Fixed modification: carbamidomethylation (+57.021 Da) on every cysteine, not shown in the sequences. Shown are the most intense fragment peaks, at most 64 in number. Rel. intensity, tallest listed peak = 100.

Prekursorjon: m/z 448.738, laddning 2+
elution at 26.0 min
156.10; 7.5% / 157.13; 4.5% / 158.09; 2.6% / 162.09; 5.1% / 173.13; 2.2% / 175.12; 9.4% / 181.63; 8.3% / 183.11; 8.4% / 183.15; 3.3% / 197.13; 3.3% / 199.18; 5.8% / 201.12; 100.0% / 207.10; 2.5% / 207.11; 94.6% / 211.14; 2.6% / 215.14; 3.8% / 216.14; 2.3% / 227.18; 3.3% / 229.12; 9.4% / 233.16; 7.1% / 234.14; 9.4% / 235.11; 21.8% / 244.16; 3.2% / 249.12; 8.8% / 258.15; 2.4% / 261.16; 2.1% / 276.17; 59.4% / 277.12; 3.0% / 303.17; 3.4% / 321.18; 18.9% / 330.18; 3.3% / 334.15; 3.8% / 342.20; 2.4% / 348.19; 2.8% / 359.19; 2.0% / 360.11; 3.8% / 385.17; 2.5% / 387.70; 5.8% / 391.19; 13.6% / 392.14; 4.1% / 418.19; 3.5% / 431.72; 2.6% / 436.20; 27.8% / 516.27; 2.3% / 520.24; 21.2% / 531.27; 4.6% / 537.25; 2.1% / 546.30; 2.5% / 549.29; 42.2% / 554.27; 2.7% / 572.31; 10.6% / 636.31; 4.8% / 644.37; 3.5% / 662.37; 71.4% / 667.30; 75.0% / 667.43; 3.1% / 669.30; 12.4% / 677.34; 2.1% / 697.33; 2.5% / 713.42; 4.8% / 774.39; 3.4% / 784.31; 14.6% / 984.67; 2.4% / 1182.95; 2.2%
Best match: SFILDSSK
Conf.: 0.99
Formula: C40H65N9O14 | Share of listed intensity explained: 39% | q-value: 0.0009 | Neutral mass: 895.461 Da | Order not shown by the fragments: S1-F2, S7-K8
Peaks accounted for: 207.11 -> a2; 662.37 -> y6; 549.29 -> y5; 436.20 -> y4; 235.11 -> b2; 321.18 -> y3; 234.14 -> y2; 531.27 -> y5-H2O; 418.19 -> y4-H2O; 303.17 -> y3-H2O; 330.18 -> b3-H2O; 348.19 -> b3; 342.20 -> internal-ILD; 216.14 -> y2-H2O

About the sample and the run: Source species: Saccharomyces cerevisiae. Sample conditions: strain: BY4741; material: isolated vacuoles; genotype: vps35 deletion; time: stationary phase. The protease used was trypsin. MS2 spectra: HCD, acquired on Orbitrap Eclipse.